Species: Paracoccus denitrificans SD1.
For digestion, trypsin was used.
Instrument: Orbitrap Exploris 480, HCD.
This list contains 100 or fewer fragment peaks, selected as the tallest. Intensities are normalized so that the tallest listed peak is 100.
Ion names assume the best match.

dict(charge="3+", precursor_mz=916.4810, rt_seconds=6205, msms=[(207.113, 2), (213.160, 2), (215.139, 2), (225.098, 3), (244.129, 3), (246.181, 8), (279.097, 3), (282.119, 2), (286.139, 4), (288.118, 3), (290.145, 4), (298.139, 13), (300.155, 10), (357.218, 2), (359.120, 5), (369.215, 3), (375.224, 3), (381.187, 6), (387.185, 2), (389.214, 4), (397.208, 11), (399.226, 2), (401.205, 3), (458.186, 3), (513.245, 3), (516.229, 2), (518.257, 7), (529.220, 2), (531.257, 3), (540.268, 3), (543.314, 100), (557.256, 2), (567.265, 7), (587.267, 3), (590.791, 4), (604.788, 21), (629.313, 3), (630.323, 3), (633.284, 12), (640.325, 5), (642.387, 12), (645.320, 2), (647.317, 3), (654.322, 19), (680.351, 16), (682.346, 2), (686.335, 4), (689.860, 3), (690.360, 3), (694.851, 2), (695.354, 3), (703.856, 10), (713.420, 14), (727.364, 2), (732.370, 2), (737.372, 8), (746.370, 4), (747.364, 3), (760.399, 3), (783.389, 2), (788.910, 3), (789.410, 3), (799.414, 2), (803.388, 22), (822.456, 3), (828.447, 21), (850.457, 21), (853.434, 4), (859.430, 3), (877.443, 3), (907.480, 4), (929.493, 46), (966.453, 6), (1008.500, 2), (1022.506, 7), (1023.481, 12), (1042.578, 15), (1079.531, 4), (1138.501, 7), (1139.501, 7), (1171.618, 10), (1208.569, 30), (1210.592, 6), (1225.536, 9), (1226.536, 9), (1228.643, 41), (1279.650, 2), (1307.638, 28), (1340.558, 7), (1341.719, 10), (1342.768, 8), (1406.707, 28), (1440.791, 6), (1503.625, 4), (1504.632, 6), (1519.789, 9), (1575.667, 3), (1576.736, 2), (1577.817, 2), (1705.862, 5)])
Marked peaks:
y2 246.181
y3 375.224
y5 543.314
y6 642.387
y7 713.420
y8 828.447
y9 929.493
y10 1042.578
y11 1171.618
y12 1228.643
y13 1341.719
y14 1440.791
b2 225.098
b3 282.119
b4 381.187
b5 567.265
b6 680.351
b7 737.372
b8 850.457
b9 907.480
b10 1022.506
b11 1079.531
b11(2+) 540.268
b12 1208.569
b12(2+) 604.788
b13 1307.638
b13(2+) 654.322
b14 1406.707
b14(2+) 703.856
b15 1519.789
b15(2+) 760.399
b16(2+) 788.910
b17 1705.862
b17(2+) 853.434
b11-H2O(2+) 531.257
b13-H2O(2+) 645.320
b14-H2O(2+) 694.851
a13 1279.650
int. VI 213.160
int. IT 215.139
int. IGD 286.139
int. TDA 288.118
int. PAE 298.139
int. IGE 300.155
int. GDGE 359.120
int. TDAV 387.185
int. VPAE 397.208
int. VIGE 399.226
int. GEIT 401.205
b14-H2O(2+)+i 695.354
b16(2+)+i 789.410
Best candidate: SHGVWLGIGDGEVVIGEITDAVPAEVK
Est. probability: 0.99
Chemical formula: C123H195N31O40
Theoretical neutral mass: 2746.4178 Da
Precursor mass error: +1.2 ppm
Backbone bonds with an ion: 23 of 26
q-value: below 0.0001
Species: Paracoccus denitrificans
Neutral mass: 2746.421 Da